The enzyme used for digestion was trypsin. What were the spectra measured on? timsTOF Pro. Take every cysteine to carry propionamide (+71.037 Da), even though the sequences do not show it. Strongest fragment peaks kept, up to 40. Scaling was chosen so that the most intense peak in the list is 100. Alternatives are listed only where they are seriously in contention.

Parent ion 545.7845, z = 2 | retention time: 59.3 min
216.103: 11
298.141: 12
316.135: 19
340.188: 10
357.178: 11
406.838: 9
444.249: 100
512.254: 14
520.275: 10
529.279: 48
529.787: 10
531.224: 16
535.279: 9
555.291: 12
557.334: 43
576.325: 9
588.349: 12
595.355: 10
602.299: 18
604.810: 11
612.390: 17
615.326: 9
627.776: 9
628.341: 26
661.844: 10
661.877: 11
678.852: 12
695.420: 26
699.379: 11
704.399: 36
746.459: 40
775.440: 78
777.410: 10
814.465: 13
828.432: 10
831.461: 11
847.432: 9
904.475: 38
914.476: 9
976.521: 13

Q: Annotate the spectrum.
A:
* 444.249 = y4
* 775.440 = y7
* 557.334 = y5
* 904.475 = y8
* 704.399 = y6
* 316.135 = b2
* 298.141 = int. PEA
* 340.188 = int. LPE

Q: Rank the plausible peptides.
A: WEAFLPEAK
Posterior probability: 99%

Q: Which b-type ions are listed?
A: b2.

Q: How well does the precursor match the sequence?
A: That is an error of +4.5 ppm, since the calculated m/z is 545.7820.

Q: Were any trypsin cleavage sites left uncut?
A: Zero.

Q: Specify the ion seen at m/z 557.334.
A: At m/z 557.334 the ion is y5, which denotes the last 5 residues (LPEAK), charge 1+.